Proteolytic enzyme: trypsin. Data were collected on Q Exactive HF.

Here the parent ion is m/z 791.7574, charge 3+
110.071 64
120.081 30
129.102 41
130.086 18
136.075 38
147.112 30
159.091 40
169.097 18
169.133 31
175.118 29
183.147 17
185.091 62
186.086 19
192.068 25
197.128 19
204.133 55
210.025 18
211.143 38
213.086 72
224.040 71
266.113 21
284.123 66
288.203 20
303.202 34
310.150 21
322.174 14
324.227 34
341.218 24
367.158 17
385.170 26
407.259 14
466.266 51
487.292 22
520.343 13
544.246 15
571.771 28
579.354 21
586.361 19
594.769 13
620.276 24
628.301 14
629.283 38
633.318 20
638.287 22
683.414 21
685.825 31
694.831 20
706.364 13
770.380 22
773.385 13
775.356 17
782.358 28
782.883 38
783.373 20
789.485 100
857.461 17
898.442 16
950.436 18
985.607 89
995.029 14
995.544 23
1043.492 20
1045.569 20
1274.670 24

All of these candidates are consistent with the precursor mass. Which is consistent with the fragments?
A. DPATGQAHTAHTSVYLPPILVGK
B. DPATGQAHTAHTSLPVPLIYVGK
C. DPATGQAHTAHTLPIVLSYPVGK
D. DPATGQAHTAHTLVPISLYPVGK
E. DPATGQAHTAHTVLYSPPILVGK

The answer is B, DPATGQAHTAHTSLPVPLIYVGK.

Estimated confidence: high
Ions assigned:
y1 +K: 147.112
y2 +G: 204.133
y3 +V: 303.202
y4 +Y: 466.266
y5 +I: 579.354
y7 +PL: 789.485
y9 +PV: 985.607
y20^2+: 1045.569
b2 +DP: 213.086
b3 +A: 284.123
b4 +T: 385.170
b10: 950.436
b11^2+ +H: 544.246
b12^2+ +T: 594.769
b13^2+ +S: 638.287
b14^2+ +L: 694.831
y1-H2O: 129.102
y1-NH3: 130.086
b3-H2O: 266.113
b4-H2O: 367.158
b13-H2O^2+: 629.283
b14-H2O^2+: 685.825
a2: 185.091
PA internal: 169.097
PV-CO internal: 169.133
LP-CO internal: 183.147
GQ internal: 186.086
PV internal: 197.128
LP internal: 211.143
AHT internal: 310.150
PLI internal: 324.227
PLIY internal: 487.292
PLIYV internal: 586.361
PVPLIY internal: 683.414
immonium H: 110.071
immonium Y: 136.075